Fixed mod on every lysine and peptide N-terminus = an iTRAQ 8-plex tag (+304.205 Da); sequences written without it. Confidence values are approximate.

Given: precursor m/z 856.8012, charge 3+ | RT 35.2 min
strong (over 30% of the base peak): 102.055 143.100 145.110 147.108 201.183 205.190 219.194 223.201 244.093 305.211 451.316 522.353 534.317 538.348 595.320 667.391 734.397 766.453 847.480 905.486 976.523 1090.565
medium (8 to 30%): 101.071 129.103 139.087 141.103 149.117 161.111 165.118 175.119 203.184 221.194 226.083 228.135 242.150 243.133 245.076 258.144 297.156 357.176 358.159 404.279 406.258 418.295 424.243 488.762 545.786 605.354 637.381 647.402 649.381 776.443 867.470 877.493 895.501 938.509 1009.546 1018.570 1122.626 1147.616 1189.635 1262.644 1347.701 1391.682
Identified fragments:
imm(Q) 101.07
imm(E) 102.06
internal-VTG 258.14
tag ion 305.21
internal-LEN 357.18
internal-EVE 358.16
b1 406.26
y1 451.32
b2 534.32
y2 538.35
b3 605.35
y3-H2O 649.38
y3 667.39
b4 734.40
y4 766.45
b5 847.48
y5-H2O 877.49
y5 895.50
b6 976.52
y6 1009.55
b7 1090.57
y7 1122.63
b8 1189.64
b10 1347.70
Putative peptide: TQAELENVTGVLNEVESK (99%)
PTMs: only the fixed ones; Elemental formula: C96[13C]14H186N28[15N]2O39; Calculated monoisotopic mass: 2567.3904 Da; Explained intensity: 43%; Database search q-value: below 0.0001; Protein match: Myosin-9 (A0A3Q1ETH2); Neutral mass: 2567.382 Da
Likely co-fragmented peptide: TQLEELEDELQATEDAK (3+), giving y2 522.35, y3 637.38, b3 647.40, b4 776.44, y5 867.47, b5 905.49, y6 938.51, b6 1018.57, b7 1147.62, b8 1262.64, b9 1391.68

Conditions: This sample is of Acanthochromis polyacanthus origin. Whole brain proteins from AllPrep flow-through, acetone precipitated, urea lysis, trypsin digestion, Sep-Pak desalting, iTRAQ 8-plex labelling of pooled samples, SCX fractionation into 15 fractions, nanoLC-MS/MS on Q Exactive HF, positive mode, top-10 HCD, three technical replicates. Digestion protease: trypsin. Data acquired on Q Exactive HF.